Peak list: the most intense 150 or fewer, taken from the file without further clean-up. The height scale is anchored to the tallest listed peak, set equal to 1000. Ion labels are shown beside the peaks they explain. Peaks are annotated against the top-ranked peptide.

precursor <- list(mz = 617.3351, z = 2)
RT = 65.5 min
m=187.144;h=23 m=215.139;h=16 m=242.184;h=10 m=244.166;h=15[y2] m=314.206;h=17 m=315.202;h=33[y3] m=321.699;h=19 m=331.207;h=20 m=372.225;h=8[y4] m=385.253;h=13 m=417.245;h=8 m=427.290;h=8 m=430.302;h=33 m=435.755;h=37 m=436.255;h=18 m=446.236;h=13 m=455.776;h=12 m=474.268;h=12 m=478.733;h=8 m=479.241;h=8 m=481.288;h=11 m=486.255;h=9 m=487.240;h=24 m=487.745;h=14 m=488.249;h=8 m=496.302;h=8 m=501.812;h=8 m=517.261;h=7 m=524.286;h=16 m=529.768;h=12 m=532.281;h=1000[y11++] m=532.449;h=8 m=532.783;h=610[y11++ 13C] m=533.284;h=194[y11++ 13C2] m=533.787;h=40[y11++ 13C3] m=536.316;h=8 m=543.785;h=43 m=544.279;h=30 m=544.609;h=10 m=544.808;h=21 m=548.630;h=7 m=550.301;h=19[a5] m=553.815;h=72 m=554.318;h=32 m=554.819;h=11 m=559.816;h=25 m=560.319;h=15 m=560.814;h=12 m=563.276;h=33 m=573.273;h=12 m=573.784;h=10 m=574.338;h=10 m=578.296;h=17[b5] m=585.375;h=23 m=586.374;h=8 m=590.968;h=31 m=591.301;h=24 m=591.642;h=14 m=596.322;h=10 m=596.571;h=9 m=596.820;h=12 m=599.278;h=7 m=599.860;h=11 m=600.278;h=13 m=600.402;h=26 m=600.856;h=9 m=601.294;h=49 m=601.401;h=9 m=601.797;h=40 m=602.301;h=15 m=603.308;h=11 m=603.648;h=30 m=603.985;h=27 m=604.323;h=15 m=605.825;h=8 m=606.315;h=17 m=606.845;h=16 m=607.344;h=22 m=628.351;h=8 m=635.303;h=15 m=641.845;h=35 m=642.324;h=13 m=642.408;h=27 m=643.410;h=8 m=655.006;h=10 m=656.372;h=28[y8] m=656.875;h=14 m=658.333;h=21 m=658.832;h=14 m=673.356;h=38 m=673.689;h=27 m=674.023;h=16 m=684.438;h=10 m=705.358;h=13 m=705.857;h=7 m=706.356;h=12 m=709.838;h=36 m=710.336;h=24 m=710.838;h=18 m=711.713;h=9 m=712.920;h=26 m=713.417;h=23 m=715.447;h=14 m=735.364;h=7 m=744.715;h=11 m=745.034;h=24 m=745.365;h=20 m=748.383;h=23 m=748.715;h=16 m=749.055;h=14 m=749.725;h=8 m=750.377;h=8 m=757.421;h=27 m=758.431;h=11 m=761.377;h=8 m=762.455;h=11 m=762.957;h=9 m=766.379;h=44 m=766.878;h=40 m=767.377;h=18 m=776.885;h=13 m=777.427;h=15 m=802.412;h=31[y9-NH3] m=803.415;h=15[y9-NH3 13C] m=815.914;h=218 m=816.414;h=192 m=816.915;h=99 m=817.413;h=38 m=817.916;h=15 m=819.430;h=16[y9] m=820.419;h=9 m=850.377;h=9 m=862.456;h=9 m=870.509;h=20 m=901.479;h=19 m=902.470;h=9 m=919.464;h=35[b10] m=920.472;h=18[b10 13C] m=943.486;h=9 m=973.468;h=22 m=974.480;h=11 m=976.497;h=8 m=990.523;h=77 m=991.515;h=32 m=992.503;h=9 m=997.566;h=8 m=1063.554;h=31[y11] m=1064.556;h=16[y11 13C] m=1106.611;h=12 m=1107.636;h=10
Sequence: AVPFYGGGIGAPK
Estimated probability: 0.30
Could also be: anything else 0.70

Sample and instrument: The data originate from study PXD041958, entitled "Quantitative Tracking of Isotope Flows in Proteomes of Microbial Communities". Sample conditions: organism: acid mine drainage microbial community; material: biofilm; time: time point 0; setting: laboratory bioreactor, 40 °C, aerobic. Digest: trypsin. The mass spectrometer used was LTQ Orbitrap Velos, with CID as the fragmentation method.